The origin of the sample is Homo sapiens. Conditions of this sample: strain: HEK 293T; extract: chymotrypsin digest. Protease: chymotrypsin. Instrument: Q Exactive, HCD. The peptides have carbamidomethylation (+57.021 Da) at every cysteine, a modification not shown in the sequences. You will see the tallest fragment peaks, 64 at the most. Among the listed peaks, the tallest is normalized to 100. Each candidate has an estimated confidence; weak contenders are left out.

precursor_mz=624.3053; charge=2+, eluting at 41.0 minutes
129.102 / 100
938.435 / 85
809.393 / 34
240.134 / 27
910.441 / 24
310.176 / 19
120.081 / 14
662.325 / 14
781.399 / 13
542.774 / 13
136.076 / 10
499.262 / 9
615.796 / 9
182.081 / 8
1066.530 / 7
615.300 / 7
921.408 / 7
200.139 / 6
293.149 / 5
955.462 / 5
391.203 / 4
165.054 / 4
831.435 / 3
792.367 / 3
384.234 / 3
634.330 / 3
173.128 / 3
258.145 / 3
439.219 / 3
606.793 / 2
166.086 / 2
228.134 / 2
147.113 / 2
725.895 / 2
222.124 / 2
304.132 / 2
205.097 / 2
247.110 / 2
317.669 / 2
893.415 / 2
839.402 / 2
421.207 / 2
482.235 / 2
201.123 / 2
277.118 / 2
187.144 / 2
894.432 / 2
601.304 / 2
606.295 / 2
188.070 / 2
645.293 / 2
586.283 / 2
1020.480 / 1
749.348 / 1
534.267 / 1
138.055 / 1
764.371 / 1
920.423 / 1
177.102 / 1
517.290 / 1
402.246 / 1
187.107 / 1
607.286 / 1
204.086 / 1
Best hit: NLRDYFEKY [0.99]
Molecular formula: C58H82N14O17 | Calculated monoisotopic mass: 1246.5982 Da | Precursor error: -1.8 ppm | Backbone bonds with an ion: 7 of 8 | Protein: Heterogeneous nuclear ribonucleoprotein A3 (HNRNPA3, P51991) | Protein positions: 141-149 | Species: Homo sapiens | Precursor neutral mass: 1246.596 Da
Annotated peaks: b7 at 938.435, b6 at 809.393, int EK-H2O at 240.134, a7 at 910.441, y2 at 310.176, imm. F at 120.081, b5 at 662.325, a6 at 781.399, imm. Y at 136.076, b4 at 499.262, precursor-NH3++ at 615.796, y1 at 182.081, b8 at 1066.530, precursor-H2O++ at 615.300, b7-NH3 at 921.408, a2 at 200.139, y2-NH3 at 293.149, b6-NH3 at 792.367, b3 at 384.234, a5 at 634.330, int EK at 258.145, y3 at 439.219, b2 at 228.134, y3-H2O at 421.207, b4-NH3 at 482.235, int FE at 277.118, b5-NH3 at 645.293, y4 at 586.283, y7 at 1020.480, y5 at 749.348, b7-H2O at 920.423